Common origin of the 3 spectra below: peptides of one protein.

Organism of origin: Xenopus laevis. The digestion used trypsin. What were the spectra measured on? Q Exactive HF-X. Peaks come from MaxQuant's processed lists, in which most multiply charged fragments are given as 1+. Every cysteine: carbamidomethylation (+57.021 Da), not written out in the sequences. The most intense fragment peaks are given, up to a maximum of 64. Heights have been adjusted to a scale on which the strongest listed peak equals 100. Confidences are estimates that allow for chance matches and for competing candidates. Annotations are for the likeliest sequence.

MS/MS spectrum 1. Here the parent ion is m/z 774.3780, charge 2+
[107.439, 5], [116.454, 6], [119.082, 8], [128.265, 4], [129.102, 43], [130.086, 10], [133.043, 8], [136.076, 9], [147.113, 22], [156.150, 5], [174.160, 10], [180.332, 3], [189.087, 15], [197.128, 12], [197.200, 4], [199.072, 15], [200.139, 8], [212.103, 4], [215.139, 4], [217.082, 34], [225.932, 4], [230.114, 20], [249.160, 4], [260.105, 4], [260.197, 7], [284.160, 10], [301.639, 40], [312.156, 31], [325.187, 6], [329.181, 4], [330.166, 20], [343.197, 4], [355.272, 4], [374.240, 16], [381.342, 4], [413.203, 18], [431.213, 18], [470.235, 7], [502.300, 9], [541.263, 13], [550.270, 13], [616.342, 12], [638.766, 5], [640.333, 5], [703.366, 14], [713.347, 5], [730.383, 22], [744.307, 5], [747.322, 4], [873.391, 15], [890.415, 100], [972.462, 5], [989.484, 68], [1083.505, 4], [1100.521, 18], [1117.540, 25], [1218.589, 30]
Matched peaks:
147.11,y1
260.20,y2
374.24,y3
502.30,y4
616.34,y5
730.38,y6
890.42,y7
989.48,y8
1117.54,y9
1218.59,y10
217.08,b2
330.17,b3
431.21,b4
129.10,y1-H2O
130.09,y1-NH3
873.39,y7-NH3
972.46,y8-NH3
1100.52,y9-NH3
199.07,b2-H2O
312.16,b3-H2O
413.20,b4-H2O
541.26,b5-H2O
640.33,b6-H2O
189.09,a2
197.13,internal TL-H2O
212.10,internal TQ-H2O
215.14,internal TL
230.11,internal TQ
260.11,internal VC
325.19,internal LTQ-H2O
329.18,internal TQV
343.20,internal LTQ
470.24,internal NQNI
133.04,immonium C(cam)
Putative peptide: DTLTQVCNNQNIK
Confidence: 0.99

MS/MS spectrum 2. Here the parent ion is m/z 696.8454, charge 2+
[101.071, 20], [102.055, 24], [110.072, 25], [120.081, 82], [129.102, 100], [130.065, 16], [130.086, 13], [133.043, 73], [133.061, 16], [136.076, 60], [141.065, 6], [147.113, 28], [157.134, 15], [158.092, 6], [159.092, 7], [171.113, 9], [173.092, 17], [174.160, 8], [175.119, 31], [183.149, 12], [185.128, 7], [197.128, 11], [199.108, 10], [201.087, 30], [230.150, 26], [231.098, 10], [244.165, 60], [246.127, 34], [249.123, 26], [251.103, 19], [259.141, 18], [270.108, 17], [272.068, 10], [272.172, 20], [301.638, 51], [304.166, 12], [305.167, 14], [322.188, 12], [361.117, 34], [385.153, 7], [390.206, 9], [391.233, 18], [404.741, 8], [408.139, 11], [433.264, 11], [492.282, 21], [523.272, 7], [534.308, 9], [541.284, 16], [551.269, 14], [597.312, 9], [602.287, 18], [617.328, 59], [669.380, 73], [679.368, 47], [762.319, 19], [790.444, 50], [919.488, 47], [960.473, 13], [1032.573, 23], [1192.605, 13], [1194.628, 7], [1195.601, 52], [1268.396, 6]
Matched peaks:
147.11,y1
244.17,y2
391.23,y3
492.28,y4
790.44,y7
919.49,y8
1032.57,y9
1192.61,y10
201.09,b2
361.12,b3
129.10,y1-H2O
130.09,y1-NH3
173.09,a2
101.07,immonium Q
102.06,immonium E
120.08,immonium F
133.04,immonium C(cam)
Putative peptide: AECLEGQITFPK
Confidence: 0.99

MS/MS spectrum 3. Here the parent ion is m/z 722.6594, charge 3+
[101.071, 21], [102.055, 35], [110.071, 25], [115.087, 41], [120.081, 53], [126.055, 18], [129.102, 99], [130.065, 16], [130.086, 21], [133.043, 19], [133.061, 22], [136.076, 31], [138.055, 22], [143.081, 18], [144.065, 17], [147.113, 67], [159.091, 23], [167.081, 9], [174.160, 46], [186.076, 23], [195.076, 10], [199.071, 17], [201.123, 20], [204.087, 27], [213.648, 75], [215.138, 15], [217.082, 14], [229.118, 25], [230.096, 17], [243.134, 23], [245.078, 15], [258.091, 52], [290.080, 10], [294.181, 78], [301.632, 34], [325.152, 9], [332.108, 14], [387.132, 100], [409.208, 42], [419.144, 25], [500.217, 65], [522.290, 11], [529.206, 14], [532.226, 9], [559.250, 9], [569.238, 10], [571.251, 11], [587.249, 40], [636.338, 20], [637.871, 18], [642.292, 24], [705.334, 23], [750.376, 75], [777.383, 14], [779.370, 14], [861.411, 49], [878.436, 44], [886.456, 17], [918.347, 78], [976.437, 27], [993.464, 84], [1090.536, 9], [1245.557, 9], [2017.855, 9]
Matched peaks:
147.11,y1
294.18,y2
409.21,y3
522.29,y4
636.34,y5
750.38,y6
878.44,y7
993.46,y8
143.08,b2
529.21,b5
642.29,b6
129.10,y1-H2O
130.09,y1-NH3
861.41,y7-NH3
976.44,y8-NH3
115.09,a2
332.11,internal SED
387.13,internal PCE
419.14,internal SSED
500.22,internal PCEI
587.25,internal PCEIS
101.07,immonium Q
102.06,immonium E
120.08,immonium F
133.04,immonium C(cam)
Putative peptide: AAPCEISSEDLDQNNLDFK
Confidence: 0.99

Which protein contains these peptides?
Complement factor H isoform X1 (cfh.L, A0A1L8GNE2).

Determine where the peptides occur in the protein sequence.
DTLTQVCNNQNIK (978-990), AAPCEISSEDLDQNNLDFK (997-1015), AECLEGQITFPK (1049-1060).

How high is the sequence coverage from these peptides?
The sequence coverage is 44 of 1324 residues, equal to 3%.